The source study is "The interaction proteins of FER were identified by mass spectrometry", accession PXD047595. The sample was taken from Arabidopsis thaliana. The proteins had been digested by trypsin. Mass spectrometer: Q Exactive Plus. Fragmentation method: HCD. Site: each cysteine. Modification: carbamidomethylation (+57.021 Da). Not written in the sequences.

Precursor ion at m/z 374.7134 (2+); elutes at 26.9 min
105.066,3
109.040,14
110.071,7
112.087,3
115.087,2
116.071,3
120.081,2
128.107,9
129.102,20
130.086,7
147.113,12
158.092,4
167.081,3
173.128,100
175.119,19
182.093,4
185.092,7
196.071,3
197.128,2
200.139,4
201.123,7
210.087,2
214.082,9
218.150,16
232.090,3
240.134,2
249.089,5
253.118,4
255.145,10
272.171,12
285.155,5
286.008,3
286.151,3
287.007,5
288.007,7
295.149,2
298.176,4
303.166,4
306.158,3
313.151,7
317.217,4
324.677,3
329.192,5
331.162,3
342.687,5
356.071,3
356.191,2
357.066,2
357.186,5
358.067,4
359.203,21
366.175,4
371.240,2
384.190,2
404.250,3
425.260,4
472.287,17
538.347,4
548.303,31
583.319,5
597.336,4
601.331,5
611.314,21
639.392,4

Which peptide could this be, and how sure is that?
{"SIGSSVAK": "probable"}

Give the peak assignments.
y1 (147.113), y2 (218.150), y3 (317.217), y4 (404.250), y6 (548.303), b2 (201.123), y1-H2O (129.102), y1-NH3 (130.086), y2-H2O (200.139), b3-H2O (240.134), a2 (173.128), int GSS-H2O (214.082), int GSS (232.090), int GSSV (331.162)

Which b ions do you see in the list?
b2.

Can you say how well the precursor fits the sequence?
Referenced to the computed m/z of 374.7136, the error is -0.6 ppm.